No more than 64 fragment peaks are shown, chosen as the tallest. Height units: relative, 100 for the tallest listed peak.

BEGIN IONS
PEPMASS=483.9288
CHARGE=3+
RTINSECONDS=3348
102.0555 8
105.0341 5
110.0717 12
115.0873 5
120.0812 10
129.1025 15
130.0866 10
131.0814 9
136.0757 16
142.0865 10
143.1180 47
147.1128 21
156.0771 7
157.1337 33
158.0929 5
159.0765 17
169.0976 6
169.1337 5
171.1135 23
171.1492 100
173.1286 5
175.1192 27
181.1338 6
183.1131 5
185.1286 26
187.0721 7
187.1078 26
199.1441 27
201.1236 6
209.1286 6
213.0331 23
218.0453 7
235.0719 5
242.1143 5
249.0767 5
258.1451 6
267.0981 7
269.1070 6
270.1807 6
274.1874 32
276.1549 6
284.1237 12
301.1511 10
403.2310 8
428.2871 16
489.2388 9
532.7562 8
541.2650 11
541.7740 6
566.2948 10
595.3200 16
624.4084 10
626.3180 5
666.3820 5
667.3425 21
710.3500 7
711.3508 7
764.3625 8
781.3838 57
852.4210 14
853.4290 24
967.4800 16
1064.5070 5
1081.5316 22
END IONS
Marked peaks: 175.1192 y(1), 274.1874 y(2), 403.2310 y(3), 566.2948 y(4), 667.3425 y(5), 781.3838 y(6), 967.4800 y(7), 1081.5316 y(8), 541.2650 y(8)^2+, 626.3180 y(10)^2+, 199.1441 b(2), 270.1807 b(3), 158.0929 y(1)-NH3, 764.3625 y(6)-NH3, 1064.5070 y(8)-NH3, 532.7562 y(8)-NH3^2+, 181.1338 b(2)-H2O, 171.1492 a(2), 143.1180 int. VA-CO, 171.1135 int. VA, 301.1511 int. NK[Carboxymethyl], 102.0555 immonium E, 136.0757 immonium Y
Call: VVAVNK[Carboxymethyl]NTYEVR (favoured, 75%)
Precursor neutral mass: 1448.765 Da

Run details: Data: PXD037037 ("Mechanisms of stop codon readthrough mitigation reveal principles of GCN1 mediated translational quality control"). Species in the dataset: Caenorhabditis elegans and Homo sapiens. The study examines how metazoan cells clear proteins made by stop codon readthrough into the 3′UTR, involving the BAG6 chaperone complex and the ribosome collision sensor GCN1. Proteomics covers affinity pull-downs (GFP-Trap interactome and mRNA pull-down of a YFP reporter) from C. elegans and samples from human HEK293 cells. For digestion, trypsin was used. Spectra were acquired by HCD fragmentation; the instrument was Q Exactive HF.